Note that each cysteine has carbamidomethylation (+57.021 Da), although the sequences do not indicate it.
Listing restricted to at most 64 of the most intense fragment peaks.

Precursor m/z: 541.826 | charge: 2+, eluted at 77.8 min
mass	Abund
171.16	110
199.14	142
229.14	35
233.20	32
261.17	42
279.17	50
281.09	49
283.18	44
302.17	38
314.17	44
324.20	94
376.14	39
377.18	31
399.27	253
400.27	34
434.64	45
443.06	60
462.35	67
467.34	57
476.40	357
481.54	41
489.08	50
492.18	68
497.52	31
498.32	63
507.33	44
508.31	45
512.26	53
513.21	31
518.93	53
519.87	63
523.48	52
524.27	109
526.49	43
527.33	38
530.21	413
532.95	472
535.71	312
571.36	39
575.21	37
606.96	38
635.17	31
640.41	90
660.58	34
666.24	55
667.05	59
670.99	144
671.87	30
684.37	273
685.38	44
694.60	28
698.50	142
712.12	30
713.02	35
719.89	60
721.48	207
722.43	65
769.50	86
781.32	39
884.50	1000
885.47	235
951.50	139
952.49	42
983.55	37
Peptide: VVDEKLPGLL
Confidence: 0.99
Mods: none; Share of listed intensity explained: 53%; Protein: Acid ceramidase (ASAH1, Q13510); Position in protein: 96-105; Peptide ends: one end was not made by the enzyme
Annotated peaks: a2+ (171.16), b2+ (199.14), y3+ (302.17), b3+ (314.17), y4+ (399.27), y4+ isotope (400.27), b9++ (476.40), y5+ (512.26), p-H2O++ (532.95), b5+ (571.36), y6+ (640.41), b6+ (684.37), b6+ isotope (685.38), y7+ (769.50), y8+ (884.50), y8+ isotope (885.47), b9+ (951.50), b9+ isotope (952.49), y9+ (983.55)

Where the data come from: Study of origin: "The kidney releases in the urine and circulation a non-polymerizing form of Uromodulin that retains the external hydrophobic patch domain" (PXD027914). The specimen is from Homo sapiens. Sample conditions: method: Orbitrap Fusion Lumos, chymotrypsin digest, CID. The protease here was chymotrypsin. The fragmentation method was CID. MS2 resolution: low (0.5 m/z tolerance).